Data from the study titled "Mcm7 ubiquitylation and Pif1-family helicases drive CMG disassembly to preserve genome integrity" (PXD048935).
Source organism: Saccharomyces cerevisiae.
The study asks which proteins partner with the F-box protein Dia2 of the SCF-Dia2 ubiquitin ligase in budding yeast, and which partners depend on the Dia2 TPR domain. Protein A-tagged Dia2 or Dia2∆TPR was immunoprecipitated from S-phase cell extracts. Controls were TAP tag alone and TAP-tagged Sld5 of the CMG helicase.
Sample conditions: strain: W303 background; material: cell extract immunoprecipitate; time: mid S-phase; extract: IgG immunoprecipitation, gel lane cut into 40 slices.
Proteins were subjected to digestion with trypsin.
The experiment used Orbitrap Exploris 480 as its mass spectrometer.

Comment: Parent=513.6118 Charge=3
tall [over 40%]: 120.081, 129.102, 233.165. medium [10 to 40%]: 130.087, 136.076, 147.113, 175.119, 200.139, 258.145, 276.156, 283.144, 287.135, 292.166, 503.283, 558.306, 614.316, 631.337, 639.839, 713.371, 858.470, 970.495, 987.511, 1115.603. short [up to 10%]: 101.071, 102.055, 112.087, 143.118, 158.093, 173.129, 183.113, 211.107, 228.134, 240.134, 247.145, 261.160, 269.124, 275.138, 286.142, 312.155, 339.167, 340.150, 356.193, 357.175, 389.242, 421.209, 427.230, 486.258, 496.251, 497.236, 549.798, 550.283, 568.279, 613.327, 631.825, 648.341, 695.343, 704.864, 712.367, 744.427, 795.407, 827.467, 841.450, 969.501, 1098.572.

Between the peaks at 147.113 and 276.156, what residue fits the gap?
The gap amounts to 129.043; the matching residue is glutamate (E) at residue mass 129.043.

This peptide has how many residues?
Peptide length = 12 residues.

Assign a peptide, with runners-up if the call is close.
{"LFYKENLQNLEK": "99%"}

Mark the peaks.
mz,ion
147.113,y1
276.156,y2
389.242,y3
503.283,y4
631.337,y5
744.427,y6
858.470,y7
987.511,y8
1115.603,y9
558.306,y9 2+
639.839,y10 2+
713.371,y11 2+
261.160,b2
795.407,b6
129.102,y1-H2O
130.087,y1-NH3
258.145,y2-H2O
486.258,y4-NH3
613.327,y5-H2O
614.316,y5-NH3
969.501,y8-H2O
1098.572,y9-NH3
549.798,y9-NH3 2+
704.864,y11-NH3 2+
233.165,a2
200.139,internal NL-CO
228.134,internal NL
292.166,internal YK
339.167,internal ENL-H2O
356.193,internal NLQ
357.175,internal ENL
421.209,internal YKE
568.279,internal FYKE
101.071,immonium Q
102.055,immonium E
120.081,immonium F
136.076,immonium Y

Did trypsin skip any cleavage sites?
Count: 1. Location: after K4.

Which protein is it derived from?
Protein DIA2 (DIA2, Q08496), residues 544 to 555.

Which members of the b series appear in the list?
b2 and b6.